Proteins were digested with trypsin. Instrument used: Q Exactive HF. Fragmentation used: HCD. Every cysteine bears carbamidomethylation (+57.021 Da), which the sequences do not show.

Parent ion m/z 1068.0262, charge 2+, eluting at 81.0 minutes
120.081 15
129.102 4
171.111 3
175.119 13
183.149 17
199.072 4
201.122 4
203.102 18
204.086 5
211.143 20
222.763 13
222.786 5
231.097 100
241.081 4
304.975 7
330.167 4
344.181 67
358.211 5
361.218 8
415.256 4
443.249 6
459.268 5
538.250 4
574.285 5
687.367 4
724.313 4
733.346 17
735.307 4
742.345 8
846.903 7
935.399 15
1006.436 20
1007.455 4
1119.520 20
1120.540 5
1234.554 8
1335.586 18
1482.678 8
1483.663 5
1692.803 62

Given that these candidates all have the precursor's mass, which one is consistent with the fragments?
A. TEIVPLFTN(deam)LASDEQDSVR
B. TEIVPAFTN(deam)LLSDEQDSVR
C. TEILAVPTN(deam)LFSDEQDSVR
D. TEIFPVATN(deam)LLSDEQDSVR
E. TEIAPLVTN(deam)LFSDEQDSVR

Answer: A (TEIVPLFTN(deam)LASDEQDSVR). b and y ions matched: 14 for A, 9 for B, 6 for C, 7 for D and 6 for E.

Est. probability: 99%
Annotated peaks: b2 = 231.097 | b3 = 344.181 | y15 = 1692.803 | y9 = 1006.436 | int PL = 211.143 | y10 = 1119.520 | a2 = 203.102 | y12 = 1335.586 | y6 = 733.346 | int PL-CO = 183.149 | y8 = 935.399 | immonium F = 120.081 | y1 = 175.119 | y11 = 1234.554 | y3 = 361.218 | y13 = 1482.678 | y15++ = 846.903 | b4 = 443.249 | int PLF = 358.211 | int PLFTN(deam) = 574.285 | a4 = 415.256 | int PLFTN(deam)L = 687.367 | int TN(deam)L = 330.167